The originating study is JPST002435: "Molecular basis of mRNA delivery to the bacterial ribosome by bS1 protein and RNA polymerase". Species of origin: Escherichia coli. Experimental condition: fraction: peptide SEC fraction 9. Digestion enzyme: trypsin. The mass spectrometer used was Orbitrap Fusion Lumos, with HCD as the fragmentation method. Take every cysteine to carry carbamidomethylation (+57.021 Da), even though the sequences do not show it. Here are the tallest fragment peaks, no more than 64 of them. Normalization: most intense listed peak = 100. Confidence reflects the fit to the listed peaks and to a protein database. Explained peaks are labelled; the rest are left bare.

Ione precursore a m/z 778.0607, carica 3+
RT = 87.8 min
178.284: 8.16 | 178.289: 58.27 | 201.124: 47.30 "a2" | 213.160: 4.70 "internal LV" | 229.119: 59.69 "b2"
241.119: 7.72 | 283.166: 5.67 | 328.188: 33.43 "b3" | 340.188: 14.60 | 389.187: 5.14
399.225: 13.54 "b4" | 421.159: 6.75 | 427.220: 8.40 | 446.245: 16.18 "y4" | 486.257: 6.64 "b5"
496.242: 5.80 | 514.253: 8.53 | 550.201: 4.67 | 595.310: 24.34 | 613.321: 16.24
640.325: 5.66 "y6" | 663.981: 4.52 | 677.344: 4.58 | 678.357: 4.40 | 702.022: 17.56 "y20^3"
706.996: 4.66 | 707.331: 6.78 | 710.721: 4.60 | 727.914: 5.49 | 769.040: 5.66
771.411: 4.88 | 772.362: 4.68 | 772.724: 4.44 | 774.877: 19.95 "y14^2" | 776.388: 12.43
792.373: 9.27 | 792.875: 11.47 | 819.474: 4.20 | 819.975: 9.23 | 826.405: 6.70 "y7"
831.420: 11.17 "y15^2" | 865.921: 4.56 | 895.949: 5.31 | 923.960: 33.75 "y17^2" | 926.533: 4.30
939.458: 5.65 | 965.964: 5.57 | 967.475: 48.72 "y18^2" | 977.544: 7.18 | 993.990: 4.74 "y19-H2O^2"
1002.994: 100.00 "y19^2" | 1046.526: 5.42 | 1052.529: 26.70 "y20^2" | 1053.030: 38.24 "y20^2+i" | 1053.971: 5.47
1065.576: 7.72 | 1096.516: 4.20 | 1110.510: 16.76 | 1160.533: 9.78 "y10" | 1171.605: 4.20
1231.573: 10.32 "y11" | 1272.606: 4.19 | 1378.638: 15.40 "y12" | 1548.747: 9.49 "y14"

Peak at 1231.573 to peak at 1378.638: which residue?
Gap of 147.065 observed, consistent with residue mass 147.068 for phenylalanine (F).

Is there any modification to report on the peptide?
No modifications to list.

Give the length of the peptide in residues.
22 residues in total.

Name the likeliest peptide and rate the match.
DLVASGQLGIFANGYWGHPAMK
Confidence in the match: secure